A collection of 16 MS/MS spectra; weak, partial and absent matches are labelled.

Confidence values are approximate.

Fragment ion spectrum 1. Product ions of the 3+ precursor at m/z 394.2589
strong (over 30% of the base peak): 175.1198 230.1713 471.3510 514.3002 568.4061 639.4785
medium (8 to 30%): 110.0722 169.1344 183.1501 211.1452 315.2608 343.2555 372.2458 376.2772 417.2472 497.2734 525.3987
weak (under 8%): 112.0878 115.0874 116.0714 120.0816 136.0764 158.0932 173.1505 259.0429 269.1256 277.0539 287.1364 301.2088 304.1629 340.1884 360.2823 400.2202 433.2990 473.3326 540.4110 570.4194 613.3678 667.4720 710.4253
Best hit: IK[TMT6plex]PVPLER (99%)
Matched intensity: 72%
Bonds covered: 6 of 7
Source protein: Fructose-bisphosphate aldolase, chromosomal (cbbAC, Q59100)
Peak assignments: 175.1198 [y1], 304.1629 [y2], 417.2472 [y3], 514.3002 [y4], 613.3678 [y5], 710.4253 [y6], 471.3510 [b2], 568.4061 [b3], 667.4720 [b4], 158.0932 [y1-NH3], 287.1364 [y2-NH3], 400.2202 [y3-NH3], 497.2734 [y4-NH3], 540.4110 [a3], 639.4785 [a4], 183.1501 [PL-CO internal], 211.1452 [PL internal], 340.1884 [PLE internal], 112.0878 [imm. R-NH3], 230.1713 [cleaved tag]

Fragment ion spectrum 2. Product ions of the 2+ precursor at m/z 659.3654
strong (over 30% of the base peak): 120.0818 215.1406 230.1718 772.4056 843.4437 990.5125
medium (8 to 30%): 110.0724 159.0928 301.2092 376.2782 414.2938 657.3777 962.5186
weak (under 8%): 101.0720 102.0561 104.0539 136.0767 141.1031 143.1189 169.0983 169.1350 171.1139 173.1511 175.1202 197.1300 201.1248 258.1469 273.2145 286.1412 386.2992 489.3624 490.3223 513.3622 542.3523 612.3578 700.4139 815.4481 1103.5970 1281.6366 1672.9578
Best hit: [TMT6plex]-ALQDDAFIPV (99%)
Matched intensity: 77%
Bonds covered: 8 of 9
Source protein: Acetylglutamate kinase (argB, Q0KF61)
Specificity: one end was not made by the enzyme
Peak assignments: 215.1406 [y2], 301.2092 [b1], 414.2938 [b2], 542.3523 [b3], 657.3777 [b4], 772.4056 [b5], 843.4437 [b6], 990.5125 [b7], 1103.5970 [b8], 197.1300 [y2-H2O], 273.2145 [a1], 386.2992 [a2], 815.4481 [a6], 962.5186 [a7], 101.0720 [imm. Q], 120.0818 [imm. F], 230.1718 [cleaved tag]

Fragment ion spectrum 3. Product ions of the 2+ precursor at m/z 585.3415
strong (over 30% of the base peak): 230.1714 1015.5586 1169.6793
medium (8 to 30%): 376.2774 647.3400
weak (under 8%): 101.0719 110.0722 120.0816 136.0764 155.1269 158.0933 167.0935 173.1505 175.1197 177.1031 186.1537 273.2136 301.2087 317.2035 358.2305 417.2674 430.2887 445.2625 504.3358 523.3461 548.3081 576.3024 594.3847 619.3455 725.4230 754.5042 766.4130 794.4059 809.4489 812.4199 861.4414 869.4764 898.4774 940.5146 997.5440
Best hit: [TMT6plex]-AGSMAFK[TMT6plex] (99%)
Matched intensity: 66%
Bonds covered: 6 of 6
Source protein: Elongation factor G (fusA, Q0K611)
Specificity: one end was not made by the enzyme
Peak assignments: 376.2774 [y1], 523.3461 [y2], 594.3847 [y3], 725.4230 [y4], 869.4764 [y6], 301.2087 [b1], 358.2305 [b2], 445.2625 [b3], 576.3024 [b4], 647.3400 [b5], 794.4059 [b6], 273.2136 [a1], 417.2674 [a3], 548.3081 [a4], 619.3455 [a5], 766.4130 [a6], 1169.6793 [p], 120.0816 [imm. F], 230.1714 [cleaved tag]

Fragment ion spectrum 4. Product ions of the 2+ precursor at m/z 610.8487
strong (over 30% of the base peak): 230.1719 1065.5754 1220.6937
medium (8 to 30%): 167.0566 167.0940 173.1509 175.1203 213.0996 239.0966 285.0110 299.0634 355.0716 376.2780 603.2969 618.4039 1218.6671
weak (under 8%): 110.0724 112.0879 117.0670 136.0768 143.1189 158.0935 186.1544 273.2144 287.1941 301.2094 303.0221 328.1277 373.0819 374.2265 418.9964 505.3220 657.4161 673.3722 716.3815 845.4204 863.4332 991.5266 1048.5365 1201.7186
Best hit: [TMT6plex]-GSNDLEK[TMT6plex] (75%); or none of these (25%)
Peak assignments: 376.2780 [y1], 505.3220 [y2], 618.4039 [y3], 287.1941 [b1], 374.2265 [b2], 603.2969 [b4], 716.3815 [b5], 845.4204 [b6], 1220.6937 [p], 230.1719 [cleaved tag]

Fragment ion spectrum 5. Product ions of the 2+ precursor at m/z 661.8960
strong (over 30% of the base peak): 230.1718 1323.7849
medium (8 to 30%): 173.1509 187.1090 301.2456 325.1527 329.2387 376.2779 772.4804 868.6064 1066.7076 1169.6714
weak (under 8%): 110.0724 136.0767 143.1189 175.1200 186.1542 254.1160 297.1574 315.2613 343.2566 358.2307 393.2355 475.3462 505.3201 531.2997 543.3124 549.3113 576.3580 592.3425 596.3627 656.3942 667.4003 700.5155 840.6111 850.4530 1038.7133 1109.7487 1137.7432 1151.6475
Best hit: [TMT6plex]-QANIAGYK[TMT6plex] (80%); or none of these (20%)
Peak assignments: 376.2779 [y1], 596.3627 [y3], 667.4003 [y4], 358.2307 [b1], 543.3124 [b3], 656.3942 [b4], 136.0767 [imm. Y], 230.1718 [cleaved tag]

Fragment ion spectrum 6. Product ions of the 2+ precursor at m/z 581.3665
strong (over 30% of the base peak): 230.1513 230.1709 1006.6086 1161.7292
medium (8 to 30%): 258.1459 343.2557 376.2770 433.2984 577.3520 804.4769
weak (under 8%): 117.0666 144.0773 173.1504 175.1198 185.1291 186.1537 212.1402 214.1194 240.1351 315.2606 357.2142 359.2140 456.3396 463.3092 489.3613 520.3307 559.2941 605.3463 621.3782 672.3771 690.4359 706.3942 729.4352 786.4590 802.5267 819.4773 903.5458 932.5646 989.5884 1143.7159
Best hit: [TMT6plex]-ILTGDGK[TMT6plex] (98%)
Matched intensity: 49%
Bonds covered: 5 of 6
Source protein: Succinate--CoA ligase [ADP-forming] subunit beta (sucC, Q0KE75)
Specificity: one end was not made by the enzyme
Peak assignments: 376.2770 [y1], 433.2984 [y2], 605.3463 [y4], 706.3942 [y5], 819.4773 [y6], 343.2557 [b1], 456.3396 [b2], 729.4352 [b5], 786.4590 [b6], 315.2606 [a1], 1161.7292 [p], 230.1709 [cleaved tag]

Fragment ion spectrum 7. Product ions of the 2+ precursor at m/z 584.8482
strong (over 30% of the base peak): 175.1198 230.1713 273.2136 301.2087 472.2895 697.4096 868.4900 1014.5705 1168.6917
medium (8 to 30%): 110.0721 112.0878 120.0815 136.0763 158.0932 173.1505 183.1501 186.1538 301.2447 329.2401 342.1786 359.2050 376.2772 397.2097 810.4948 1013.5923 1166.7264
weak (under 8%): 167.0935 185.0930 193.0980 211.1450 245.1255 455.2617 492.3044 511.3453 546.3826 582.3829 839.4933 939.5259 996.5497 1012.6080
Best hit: [TMT6plex]-APLADLPSR (99%)
Matched intensity: 74%
Bonds covered: 6 of 8
Source protein: Rhodanese-like domain-containing protein (H16_A0333, Q0KET7)
Specificity: one end was not made by the enzyme
Peak assignments: 175.1198 [y1], 359.2050 [y3], 472.2895 [y4], 868.4900 [y8], 301.2087 [b1], 511.3453 [b3], 582.3829 [b4], 697.4096 [b5], 810.4948 [b6], 158.0932 [y1-NH3], 245.1255 [y2-NH3], 342.1786 [y3-NH3], 455.2617 [y4-NH3], 273.2136 [a1], 1168.6917 [p], 183.1501 [PL-CO internal], 185.0930 [PS internal], 211.1450 [PL internal], 397.2097 [PLAD internal], 112.0878 [imm. R-NH3], 230.1713 [cleaved tag]

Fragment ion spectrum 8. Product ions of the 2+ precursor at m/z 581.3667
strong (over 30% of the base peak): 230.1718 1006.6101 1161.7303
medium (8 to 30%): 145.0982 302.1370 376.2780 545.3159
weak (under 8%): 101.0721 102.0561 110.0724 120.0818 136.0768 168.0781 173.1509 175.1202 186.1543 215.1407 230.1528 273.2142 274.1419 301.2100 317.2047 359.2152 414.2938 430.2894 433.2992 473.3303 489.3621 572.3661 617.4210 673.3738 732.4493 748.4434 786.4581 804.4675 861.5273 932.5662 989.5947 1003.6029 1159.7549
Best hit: [TMT6plex]-ALSGLDK[TMT6plex] (25%); or [TMT6plex]-ALSGDLK[TMT6plex] (10%); or none of these (65%)
Two adjacent residues could be the other way round.
Peak assignments for the leading candidate: 376.2780 [y1], 748.4434 [y5], 861.5273 [y6], 301.2100 [b1], 414.2938 [b2], 786.4581 [b6], 273.2142 [a1], 473.3303 [a3], 572.3661 [p-H2O²⁺], 1161.7303 [p], 230.1718 [cleaved tag]

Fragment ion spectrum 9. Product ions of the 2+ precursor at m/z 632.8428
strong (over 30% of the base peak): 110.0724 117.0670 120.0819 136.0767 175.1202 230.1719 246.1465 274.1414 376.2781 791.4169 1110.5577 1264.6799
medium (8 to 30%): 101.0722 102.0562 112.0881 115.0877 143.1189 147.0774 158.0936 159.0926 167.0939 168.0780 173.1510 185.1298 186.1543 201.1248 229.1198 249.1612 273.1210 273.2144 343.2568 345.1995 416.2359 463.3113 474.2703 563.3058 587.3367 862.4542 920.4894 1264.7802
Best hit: [TMT6plex]-DAFLDAIDR (98%)
Matched intensity: 48%
Bonds covered: 6 of 8
Source protein: Acetolactate synthase small subunit (ilvH, Q0KCU3)
Specificity: one end was not made by the enzyme
Peak assignments: 175.1202 [y1], 474.2703 [y4], 920.4894 [y8], 345.1995 [b1], 416.2359 [b2], 563.3058 [b3], 791.4169 [b5], 862.4542 [b6], 158.0936 [y1-NH3], 273.1210 [y2-NH3], 1264.6799 [p], 112.0881 [imm. R-NH3], 120.0819 [imm. F], 230.1719 [cleaved tag]

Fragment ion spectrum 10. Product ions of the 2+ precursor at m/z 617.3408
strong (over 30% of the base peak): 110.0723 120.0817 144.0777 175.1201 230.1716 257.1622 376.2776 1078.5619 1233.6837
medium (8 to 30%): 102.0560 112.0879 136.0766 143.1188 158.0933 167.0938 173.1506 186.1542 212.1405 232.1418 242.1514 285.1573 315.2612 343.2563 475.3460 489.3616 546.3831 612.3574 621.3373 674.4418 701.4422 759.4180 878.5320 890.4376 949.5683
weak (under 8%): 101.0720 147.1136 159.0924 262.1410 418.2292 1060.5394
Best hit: [TMT6plex]-LGPDFIEGR isolated at M+1 (90%)
Matched intensity: 39%
Bonds covered: 5 of 8
Source protein: HPr kinase/phosphorylase (hprK, Q0KEN8)
Peak assignments: 175.1201 [y1], 232.1418 [y2], 621.3373 [y5], 890.4376 [y8], 343.2563 [b1], 612.3574 [b4], 759.4180 [b5], 158.0933 [y1-NH3], 315.2612 [a1], 102.0560 [imm. E], 112.0879 [imm. R-NH3], 120.0817 [imm. F], 230.1716 [cleaved tag]

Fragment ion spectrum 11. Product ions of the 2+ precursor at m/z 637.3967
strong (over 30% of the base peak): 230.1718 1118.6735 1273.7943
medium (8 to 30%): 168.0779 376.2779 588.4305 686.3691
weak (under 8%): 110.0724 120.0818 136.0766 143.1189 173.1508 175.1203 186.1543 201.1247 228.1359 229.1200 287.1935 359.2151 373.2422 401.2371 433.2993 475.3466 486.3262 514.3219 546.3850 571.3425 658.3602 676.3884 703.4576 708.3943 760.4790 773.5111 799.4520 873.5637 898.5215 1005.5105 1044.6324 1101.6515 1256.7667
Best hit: [TMT6plex]-GNLGDIVK[TMT6plex] (99%)
Matched intensity: 69%
Bonds covered: 7 of 7
Source protein: Large ribosomal subunit protein bL9 (rplI, Q0K9E8)
Specificity: one end was not made by the enzyme
Peak assignments: 376.2779 [y1], 475.3466 [y2], 588.4305 [y3], 703.4576 [y4], 760.4790 [y5], 873.5637 [y6], 287.1935 [b1], 401.2371 [b2], 514.3219 [b3], 571.3425 [b4], 686.3691 [b5], 799.4520 [b6], 898.5215 [b7], 373.2422 [a2], 486.3262 [a3], 1273.7943 [p], 230.1718 [cleaved tag]

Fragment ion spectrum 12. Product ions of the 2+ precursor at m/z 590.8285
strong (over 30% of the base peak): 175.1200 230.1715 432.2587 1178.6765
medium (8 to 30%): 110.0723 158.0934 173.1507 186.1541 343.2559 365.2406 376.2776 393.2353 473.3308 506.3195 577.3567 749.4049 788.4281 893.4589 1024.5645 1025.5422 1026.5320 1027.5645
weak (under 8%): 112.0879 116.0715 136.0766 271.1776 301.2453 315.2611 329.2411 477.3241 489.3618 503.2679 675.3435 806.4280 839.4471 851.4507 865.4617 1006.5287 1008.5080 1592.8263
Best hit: [TMT6plex]-YLAGDGSIR (99%)
Matched intensity: 55%
Bonds covered: 7 of 8
Specificity: one end was not made by the enzyme
Peak assignments: 175.1200 [y1], 432.2587 [y4], 675.3435 [y7], 788.4281 [y8], 393.2353 [b1], 506.3195 [b2], 577.3567 [b3], 749.4049 [b5], 806.4280 [b6], 893.4589 [b7], 158.0934 [y1-NH3], 271.1776 [y2-NH3], 365.2406 [a1], 865.4617 [a7], 112.0879 [imm. R-NH3], 136.0766 [imm. Y], 230.1715 [cleaved tag]

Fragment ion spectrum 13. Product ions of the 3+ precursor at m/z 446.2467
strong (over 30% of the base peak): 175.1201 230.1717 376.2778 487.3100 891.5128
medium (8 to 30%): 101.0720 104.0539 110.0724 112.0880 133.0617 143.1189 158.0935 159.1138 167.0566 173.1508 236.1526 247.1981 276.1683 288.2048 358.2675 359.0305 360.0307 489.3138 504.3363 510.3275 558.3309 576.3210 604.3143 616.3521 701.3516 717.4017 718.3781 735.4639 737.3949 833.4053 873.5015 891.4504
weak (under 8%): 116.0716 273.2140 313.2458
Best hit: [TMT6plex]-KMNDDQK[TMT6plex] (65%); or K[TMT6plex]MNDDQK[TMT6plex] (20%); or none of these (15%)
Localization is not certain.
Source protein: ABC-type transporter, periplasmic component: PAAT family (H16_A0472, Q0KEE9)
Peak assignments for the leading candidate: 376.2778 [y1], 504.3363 [y2], 358.2675 [b1], 718.3781 [b4], 833.4053 [b5], 487.3100 [y2-NH3], 236.1526 [b2-H2O²⁺], 701.3516 [b4-NH3], 101.0720 [imm. Q], 104.0539 [imm. M], 230.1717 [cleaved tag]

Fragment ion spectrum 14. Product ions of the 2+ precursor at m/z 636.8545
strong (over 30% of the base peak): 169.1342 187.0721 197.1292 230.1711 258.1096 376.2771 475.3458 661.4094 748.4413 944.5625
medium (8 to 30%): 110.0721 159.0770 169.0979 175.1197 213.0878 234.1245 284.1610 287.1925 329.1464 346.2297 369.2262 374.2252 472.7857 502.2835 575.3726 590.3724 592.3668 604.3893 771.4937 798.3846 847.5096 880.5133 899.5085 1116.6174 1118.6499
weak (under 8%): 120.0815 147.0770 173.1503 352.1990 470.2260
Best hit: DAAAPVSGEVK[TMT6plex] (99%)
Matched intensity: 74%
Bonds covered: 9 of 10
Source protein: DUF883 domain-containing protein (H16_A0157, Q0KFB2)
Peak assignments: 376.2771 [y1], 475.3458 [y2], 604.3893 [y3], 661.4094 [y4], 748.4413 [y5], 847.5096 [y6], 944.5625 [y7], 472.7857 [y7²⁺], 187.0721 [b2], 258.1096 [b3], 329.1464 [b4], 159.0770 [a2], 169.0979 [AP internal], 169.1342 [PV-CO internal], 197.1292 [PV internal], 284.1610 [PVS internal], 470.2260 [PVSGE internal], 230.1711 [cleaved tag]

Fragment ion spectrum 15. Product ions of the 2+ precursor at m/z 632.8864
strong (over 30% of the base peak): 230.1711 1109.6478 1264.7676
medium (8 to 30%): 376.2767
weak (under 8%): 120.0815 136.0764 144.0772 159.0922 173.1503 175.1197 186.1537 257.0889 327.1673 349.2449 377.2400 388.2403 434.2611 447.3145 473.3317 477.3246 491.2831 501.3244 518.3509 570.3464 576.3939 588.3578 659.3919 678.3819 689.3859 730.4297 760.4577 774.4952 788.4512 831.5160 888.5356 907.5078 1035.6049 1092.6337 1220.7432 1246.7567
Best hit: [TMT6plex]-FGGPTVTK[TMT6plex] (99%)
Matched intensity: 66%
Bonds covered: 6 of 7
Source protein: Chaperonin GroEL (groEL, Q0KDR7)
Specificity: one end was not made by the enzyme
Peak assignments: 376.2767 [y1], 477.3246 [y2], 576.3939 [y3], 774.4952 [y5], 831.5160 [y6], 888.5356 [y7], 377.2400 [b1], 434.2611 [b2], 491.2831 [b3], 689.3859 [b5], 788.4512 [b6], 349.2449 [a1], 760.4577 [a6], 1264.7676 [p], 120.0815 [imm. F], 230.1711 [cleaved tag]

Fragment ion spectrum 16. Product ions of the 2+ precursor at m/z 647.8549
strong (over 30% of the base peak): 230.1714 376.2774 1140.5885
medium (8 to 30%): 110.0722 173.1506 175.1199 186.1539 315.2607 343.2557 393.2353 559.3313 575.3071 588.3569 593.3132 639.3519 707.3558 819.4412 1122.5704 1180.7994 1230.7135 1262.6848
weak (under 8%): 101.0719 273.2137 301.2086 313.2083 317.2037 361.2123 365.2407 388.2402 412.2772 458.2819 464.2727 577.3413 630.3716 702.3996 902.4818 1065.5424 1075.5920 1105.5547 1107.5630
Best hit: [TMT6plex]-YAENPDK[TMT6plex] (98%)
Matched intensity: 44%
Bonds covered: 5 of 6
Specificity: one end was not made by the enzyme
Peak assignments: 376.2774 [y1], 588.3569 [y3], 702.3996 [y4], 902.4818 [y6], 393.2353 [b1], 464.2727 [b2], 593.3132 [b3], 707.3558 [b4], 575.3071 [b3-H2O], 365.2407 [a1], 230.1714 [cleaved tag]

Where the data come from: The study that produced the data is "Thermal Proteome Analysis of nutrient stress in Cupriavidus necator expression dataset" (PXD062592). Material from Cupriavidus necator H16 was analysed. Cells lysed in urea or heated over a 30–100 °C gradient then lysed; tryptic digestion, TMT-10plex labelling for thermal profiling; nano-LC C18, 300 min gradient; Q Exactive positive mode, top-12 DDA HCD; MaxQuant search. Protease used: trypsin. Run on Q Exactive. These are deconvoluted peaks, so an ion of higher charge, the precursor included, can appear at its 1+ m/z.